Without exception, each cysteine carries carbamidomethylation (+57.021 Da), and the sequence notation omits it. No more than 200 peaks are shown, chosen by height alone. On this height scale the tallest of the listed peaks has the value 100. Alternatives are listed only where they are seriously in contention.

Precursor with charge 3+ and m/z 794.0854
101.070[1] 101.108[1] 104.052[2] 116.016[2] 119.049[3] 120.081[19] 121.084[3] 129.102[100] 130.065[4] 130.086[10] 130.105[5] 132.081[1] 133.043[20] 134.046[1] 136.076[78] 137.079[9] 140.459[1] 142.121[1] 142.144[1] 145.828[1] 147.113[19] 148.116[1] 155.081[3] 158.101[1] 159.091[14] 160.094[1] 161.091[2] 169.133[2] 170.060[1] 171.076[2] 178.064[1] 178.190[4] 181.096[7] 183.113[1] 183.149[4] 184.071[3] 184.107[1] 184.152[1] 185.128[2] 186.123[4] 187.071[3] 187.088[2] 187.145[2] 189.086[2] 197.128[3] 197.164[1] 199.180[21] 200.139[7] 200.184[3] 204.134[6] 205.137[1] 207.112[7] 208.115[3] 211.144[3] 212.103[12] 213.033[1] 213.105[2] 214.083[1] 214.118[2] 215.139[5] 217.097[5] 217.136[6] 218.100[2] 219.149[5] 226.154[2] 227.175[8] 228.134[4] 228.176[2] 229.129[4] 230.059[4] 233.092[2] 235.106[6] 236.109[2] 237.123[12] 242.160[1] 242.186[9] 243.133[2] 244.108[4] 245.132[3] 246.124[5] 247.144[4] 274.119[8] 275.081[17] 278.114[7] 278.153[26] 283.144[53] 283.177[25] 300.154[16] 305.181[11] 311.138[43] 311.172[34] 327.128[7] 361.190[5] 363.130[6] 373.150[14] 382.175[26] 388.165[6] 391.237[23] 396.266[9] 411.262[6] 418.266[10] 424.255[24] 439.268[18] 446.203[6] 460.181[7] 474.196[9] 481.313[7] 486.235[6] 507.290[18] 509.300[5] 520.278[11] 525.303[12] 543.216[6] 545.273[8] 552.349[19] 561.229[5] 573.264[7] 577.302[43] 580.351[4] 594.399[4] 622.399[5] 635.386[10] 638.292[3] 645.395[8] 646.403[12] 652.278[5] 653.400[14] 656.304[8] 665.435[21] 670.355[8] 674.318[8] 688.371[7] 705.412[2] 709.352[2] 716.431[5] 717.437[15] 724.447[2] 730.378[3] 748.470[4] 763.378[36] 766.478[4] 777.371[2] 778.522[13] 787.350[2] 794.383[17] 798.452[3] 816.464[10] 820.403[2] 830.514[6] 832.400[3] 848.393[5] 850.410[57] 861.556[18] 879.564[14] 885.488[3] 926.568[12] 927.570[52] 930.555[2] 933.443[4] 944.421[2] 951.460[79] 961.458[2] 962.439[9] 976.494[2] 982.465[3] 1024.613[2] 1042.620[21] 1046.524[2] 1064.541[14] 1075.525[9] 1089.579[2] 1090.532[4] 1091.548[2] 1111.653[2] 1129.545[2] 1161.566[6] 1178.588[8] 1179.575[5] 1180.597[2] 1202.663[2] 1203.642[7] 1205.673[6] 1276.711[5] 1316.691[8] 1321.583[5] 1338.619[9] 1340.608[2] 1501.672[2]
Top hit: LLKPGGVLTYCNLTSWGELMK
Confidence: 0.99
Modifications: only the fixed ones; Precursor error: +0.5 ppm; Backbone bonds with an ion: 15 of 20; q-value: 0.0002
Identified fragments: 101.108 imm. K; 104.052 imm. M; 129.102 y(1)-H2O; 130.086 y(1)-NH3; 130.105 y(1)-H2O M+1; 133.043 imm. C(cam); 134.046 imm. C(cam) M+1; 136.076 imm. Y; 137.079 imm. Y M+1; 147.113 y(1); 148.116 y(1) M+1; 159.091 imm. W; 160.094 imm. W M+1; 169.133 b(3)-H2O++; 199.180 a(2); 200.184 a(2) M+1; 212.103 int. PGG; 213.105 int. PGG M+1; 214.118 int. GGV; 227.175 b(2); 278.153 y(2); 283.177 int. KPG; 300.154 int. GEL; 311.172 int. PGGV; 373.150 int. WGE; 388.165 int. CNL; 391.237 y(3); 424.255 int. PGGVL; 460.181 int. SWGE; 486.235 int. WGEL; 520.278 y(4); 525.303 int. PGGVLT; 577.302 y(5); 665.435 b(7); 763.378 y(6); 778.522 b(8); 832.400 y(7)-H2O; 850.410 y(7); 861.556 b(9)-H2O; 879.564 b(9); 933.443 y(8)-H2O; 951.460 y(8); 1024.613 b(10)-H2O; 1042.620 b(10); 1046.524 y(9)-H2O; 1064.541 y(9); 1161.566 y(10)-NH3; 1178.588 y(10); 1202.663 b(11); 1316.691 b(12); 1321.583 y(11)-NH3; 1338.619 y(11); 1501.672 y(12)

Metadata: Protease for the digest: trypsin. Analysis was carried out on Orbitrap Fusion Lumos.